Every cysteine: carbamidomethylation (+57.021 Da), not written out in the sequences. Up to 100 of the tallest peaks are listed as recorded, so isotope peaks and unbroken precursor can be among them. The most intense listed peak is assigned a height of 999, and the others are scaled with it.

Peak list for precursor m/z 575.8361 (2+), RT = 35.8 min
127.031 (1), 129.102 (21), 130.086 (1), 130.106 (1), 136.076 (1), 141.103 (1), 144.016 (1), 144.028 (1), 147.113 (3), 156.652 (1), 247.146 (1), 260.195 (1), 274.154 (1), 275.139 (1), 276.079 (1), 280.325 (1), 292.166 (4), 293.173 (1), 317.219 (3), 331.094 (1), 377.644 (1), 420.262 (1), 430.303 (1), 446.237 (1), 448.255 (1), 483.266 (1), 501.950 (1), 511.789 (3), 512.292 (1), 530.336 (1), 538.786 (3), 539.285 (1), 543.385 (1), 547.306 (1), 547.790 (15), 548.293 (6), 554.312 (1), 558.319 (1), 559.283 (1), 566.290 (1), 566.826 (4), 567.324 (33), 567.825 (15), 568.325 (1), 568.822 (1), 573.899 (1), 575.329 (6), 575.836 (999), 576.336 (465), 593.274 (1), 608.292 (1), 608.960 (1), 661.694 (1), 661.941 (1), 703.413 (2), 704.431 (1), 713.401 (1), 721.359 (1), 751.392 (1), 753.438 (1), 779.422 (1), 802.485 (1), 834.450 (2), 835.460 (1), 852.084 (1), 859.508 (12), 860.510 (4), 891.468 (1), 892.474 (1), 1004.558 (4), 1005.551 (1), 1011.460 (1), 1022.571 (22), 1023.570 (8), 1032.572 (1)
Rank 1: KYGVCLIGLK
Assignment confidence: 0.99
Competing matches: -
Mods: only the fixed ones
Calculated monoisotopic mass: 1149.6580 Da
Error: -0.3 ppm
Intensity explained: 97%
Bonds covered: 9 of 9
Order taken from the database: none
Matched peaks: 575.836 precursor++; 576.336 precursor++ 13C; 567.324 precursor-NH3++; 1022.571 y9; 129.102 y1-H2O; 567.825 precursor-NH3++ 13C; 859.508 y8; 1023.570 y9 13C; 566.826 precursor-H2O++; 860.510 y8 13C; 292.166 b2; 1004.558 b9; 147.113 y1; 317.219 y3; 511.789 y9++; 703.413 y6; 834.450 b7; 891.468 b8; 448.255 b4; 275.139 b2-NH3; 512.292 y9++ 13C; 430.303 y4; 835.460 b7 13C; 568.325 precursor-NH3++ 13C2; 260.195 y2; 802.485 y7; 274.154 b2-H2O; 721.359 b6; 130.086 y1-NH3; 130.106 y1-H2O 13C; 568.822 precursor-NH3++ 13C3; 420.262 a4; 543.385 y5; 136.076 imm. Y; 892.474 b8 13C; 608.292 b5; 446.237 b8++

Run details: Conditions of this sample: run type: standard. Fragmentation technique: HCD. No biological sample was used; the peptides were synthesised.